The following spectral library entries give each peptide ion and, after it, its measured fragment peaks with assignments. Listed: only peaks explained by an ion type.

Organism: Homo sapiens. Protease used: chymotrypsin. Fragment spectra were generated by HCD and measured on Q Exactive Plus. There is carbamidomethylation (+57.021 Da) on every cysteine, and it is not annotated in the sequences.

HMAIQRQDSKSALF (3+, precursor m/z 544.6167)
101.07   7% (imm Q)
104.05   13% (imm M)
110.07   100% (imm H)
120.08   41% (imm F)
131.08   6% (internal-SA-CO)
157.13   10% (internal-AI-CO)
159.08   8% (internal-SA)
166.09   33% (y1)
185.13   7% (internal-AI)
241.11   9% (a2)
269.11   39% (b2)
279.17   14% (y2)
322.13   6% (b3-H2O)
490.74   8% (b8++)
534.26   9% (b9++)
538.60   5% (p-H2O+++)
538.94   7% (p-NH3+++)
598.30   17% (b10++)
632.81   6% (b11-H2O++)
641.82   10% (b11++)
668.33   6% (b12-H2O++)
677.34   14% (b12++)
682.38   11% (y12++)
733.88   7% (b13++)
747.89   16% (y13++)
Confidence: 99%

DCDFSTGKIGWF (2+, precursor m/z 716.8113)
120.08   60% (imm F)
133.04   6% (imm C(cam))
159.08   12% (internal-TG)
159.09   46% (imm W)
166.09   32% (y1)
186.12   20% (internal-GK)
216.11   9% (internal-GW-CO)
235.11   10% (internal-FS)
244.11   24% (internal-GW)
248.07   20% (a2)
276.06   70% (b2)
287.17   11% (internal-TGK)
352.16   10% (y2)
357.19   9% (internal-IGW)
373.08   7% (b3-H2O)
374.20   10% (internal-STGK)
391.09   100% (b3)
400.26   9% (internal-TGKI)
510.16   14% (a4)
522.27   7% (y4)
538.16   8% (b4)
650.37   9% (y5)
707.39   25% (y6)
808.43   22% (y7)
877.46   10% (y8-H2O)
895.47   36% (y8)
1006.42   6% (b9-H2O)
1024.43   6% (b9)
1042.54   13% (y9)
1081.46   12% (b10)
1157.56   14% (y10)
Confidence: 99%

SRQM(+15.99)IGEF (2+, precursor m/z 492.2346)
101.07   4% (imm Q)
102.06   23% (imm E)
120.08   96% (imm F)
143.12   3% (internal-IG-CO)
159.08   13% (internal-GE-CO)
166.09   100% (y1)
171.11   4% (internal-IG)
187.07   30% (internal-GE)
227.12   7% (b2-NH3)
244.14   6% (b2)
260.12   13% (b4++)
277.12   34% (y2-H2O)
300.16   3% (internal-IGE)
334.14   6% (y3-H2O)
345.17   6% (b6++)
372.20   9% (b3)
455.24   5% (b4-CH4SO)
502.21   3% (b4-NH3)
519.23   35% (b4)
568.32   6% (b5-CH4SO)
604.32   32% (a5)
625.34   14% (b6-CH4SO)
632.32   27% (b5)
661.35   5% (a6)
689.34   32% (b6)
754.38   33% (b7-CH4SO)
790.39   11% (a7)
818.38   49% (b7)
Confidence: 99%

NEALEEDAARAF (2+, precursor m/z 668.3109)
102.06   11% (imm E)
120.08   20% (imm F)
157.13   7% (internal-AL-CO)
166.09   8% (y1)
185.13   6% (internal-AL)
201.09   4% (internal-EA)
215.14   3% (internal-LE-CO)
216.10   35% (a2)
226.08   19% (b2-H2O)
227.07   6% (b2-NH3)
243.13   5% (internal-LE)
244.09   100% (b2)
287.13   4% (a3)
297.12   6% (b3-H2O)
298.10   11% (b3-NH3)
315.13   86% (b3)
393.22   8% (y3)
428.21   7% (b4)
464.26   10% (y4)
535.30   29% (y5)
650.32   26% (y6)
761.35   5% (y7-H2O)
779.37   45% (y7)
890.40   10% (y8-H2O)
908.41   80% (y8)
1021.49   58% (y9)
1092.53   52% (y10)
1099.49   3% (b10)
Confidence: 99%

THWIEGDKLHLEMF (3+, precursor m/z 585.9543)
102.06   8% (imm E)
104.05   38% (imm M)
110.07   19% (imm H)
120.08   73% (imm F)
159.09   6% (imm W)
166.09   65% (y1)
211.12   11% (a2)
221.10   6% (b2-H2O)
239.11   100% (b2)
243.13   7% (internal-IE)
251.15   8% (internal-LH)
272.18   17% (internal-WI-CO)
297.13   17% (y2)
300.17   6% (internal-WI)
324.15   3% (internal-HW)
425.19   34% (b3)
538.28   10% (b4)
609.31   28% (b10++)
665.85   6% (b11++)
666.34   5% (y11++)
667.31   7% (b5)
730.37   14% (b12++)
839.37   5% (b7)
Confidence: 99%